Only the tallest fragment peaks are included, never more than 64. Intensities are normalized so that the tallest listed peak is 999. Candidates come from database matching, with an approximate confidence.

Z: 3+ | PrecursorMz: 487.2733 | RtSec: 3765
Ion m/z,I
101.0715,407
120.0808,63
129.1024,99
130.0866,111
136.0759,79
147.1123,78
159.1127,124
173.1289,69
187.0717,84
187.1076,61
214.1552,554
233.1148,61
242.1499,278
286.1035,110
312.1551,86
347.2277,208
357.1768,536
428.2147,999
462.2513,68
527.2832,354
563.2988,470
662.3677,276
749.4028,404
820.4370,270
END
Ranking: {"[+57.0215]-ALDAVIASVTDSLK": 0.75}
Measured neutral mass: 1458.798 Da
Peak assignments: 101.0715 (a1), 129.1024 (y1-H2O), 130.0866 (y1-NH3), 147.1123 (y1), 159.1127 (SV-CO internal), 187.0717 (DA internal), 187.1076 (SV internal), 214.1552 (a2), 242.1499 (b2), 347.2277 (y3), 357.1768 (b3), 428.2147 (b4), 462.2513 (y4), 527.2832 (b5), 563.2988 (y5), 662.3677 (y6), 749.4028 (y7), 820.4370 (y8)

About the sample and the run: Enzyme used for proteolysis: trypsin. Instrument: Q Exactive HF; fragmentation: HCD.